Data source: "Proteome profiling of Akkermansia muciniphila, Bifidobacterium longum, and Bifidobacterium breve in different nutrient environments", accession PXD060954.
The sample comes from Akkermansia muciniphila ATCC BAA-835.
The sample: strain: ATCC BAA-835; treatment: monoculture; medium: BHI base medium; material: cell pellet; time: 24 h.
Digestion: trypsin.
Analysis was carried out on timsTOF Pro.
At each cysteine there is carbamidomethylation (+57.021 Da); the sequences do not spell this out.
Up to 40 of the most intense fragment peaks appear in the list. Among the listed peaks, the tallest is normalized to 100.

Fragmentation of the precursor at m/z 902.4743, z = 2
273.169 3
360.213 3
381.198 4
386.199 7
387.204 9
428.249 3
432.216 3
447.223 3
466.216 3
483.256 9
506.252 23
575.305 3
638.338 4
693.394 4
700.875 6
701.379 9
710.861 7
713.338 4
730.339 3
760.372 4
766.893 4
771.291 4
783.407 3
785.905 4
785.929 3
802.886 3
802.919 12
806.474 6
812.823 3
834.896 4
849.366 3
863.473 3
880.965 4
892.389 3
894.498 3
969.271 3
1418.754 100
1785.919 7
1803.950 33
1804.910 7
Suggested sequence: TVANPPLIFNVNW[Oxidation]FR (very weak)
Explained peaks:
273.169 3 unknown
360.213 3 unknown
381.198 4 unknown
386.199 7 b4+
387.204 9 unknown
428.249 3 unknown
432.216 3 unknown
447.223 3 unknown
466.216 3 unknown
483.256 9 b5+
506.252 23 y3-H2O+
575.305 3 unknown
638.338 4 unknown
693.394 4 b7+
700.875 6 unknown
701.379 9 y11-NH3++
710.861 7 unknown
713.338 4 unknown
730.339 3 unknown
760.372 4 unknown
766.893 4 y12++
771.291 4 unknown
783.407 3 unknown
785.905 4 unknown
785.929 3 unknown
802.886 3 unknown
802.919 12 unknown
806.474 6 b8+
812.823 3 unknown
834.896 4 unknown
849.366 3 unknown
863.473 3 unknown
880.965 4 unknown
892.389 3 unknown
894.498 3 unknown
969.271 3 unknown
1418.754 100 y11+
1785.919 7 unknown
1803.950 33 precursor+
1804.910 7 unknown